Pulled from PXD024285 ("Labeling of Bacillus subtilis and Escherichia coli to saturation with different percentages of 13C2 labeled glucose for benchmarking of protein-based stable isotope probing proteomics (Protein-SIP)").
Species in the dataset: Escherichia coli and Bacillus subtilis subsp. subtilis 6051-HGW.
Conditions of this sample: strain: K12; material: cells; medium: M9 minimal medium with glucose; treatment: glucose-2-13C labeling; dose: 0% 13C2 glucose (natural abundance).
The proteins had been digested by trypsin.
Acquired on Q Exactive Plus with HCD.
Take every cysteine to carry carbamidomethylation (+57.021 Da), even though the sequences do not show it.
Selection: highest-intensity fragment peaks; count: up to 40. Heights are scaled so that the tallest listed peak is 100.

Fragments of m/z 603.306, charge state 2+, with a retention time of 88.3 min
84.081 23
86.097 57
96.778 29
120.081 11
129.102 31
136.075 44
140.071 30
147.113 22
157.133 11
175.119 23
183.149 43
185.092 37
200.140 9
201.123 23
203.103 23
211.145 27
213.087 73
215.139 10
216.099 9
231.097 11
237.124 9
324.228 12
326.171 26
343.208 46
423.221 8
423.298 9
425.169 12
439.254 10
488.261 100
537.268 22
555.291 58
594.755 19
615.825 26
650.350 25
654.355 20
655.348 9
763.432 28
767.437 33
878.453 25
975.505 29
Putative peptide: ETPDLLNFEK (0.99)
Molecular formula: C54H84N12O19
Calculated monoisotopic mass: 1204.5976 Da
Matched intensity: 50%
Bond coverage: 7 of 9
Protein: ATP-dependent RNA helicase HrpA (hrpA, P43329)
Position in protein: 823-832
Measured neutral mass: 1204.597 Da
Residues whose order the peaks leave open: E1-T2, F8-E9
Ions assigned: 84.081 (imm K-NH3); 86.097 (imm L/I); 120.081 (imm F); 129.102 (y1-H2O); 147.113 (y1); 203.103 (a2); 213.087 (b2-H2O); 231.097 (b2); 326.171 (PDL internal); 423.221 (y3); 425.169 (b4-H2O); 439.254 (PDLL internal); 488.261 (y8^2+); 537.268 (y4); 650.350 (y5); 763.432 (y6); 878.453 (y7); 975.505 (y8)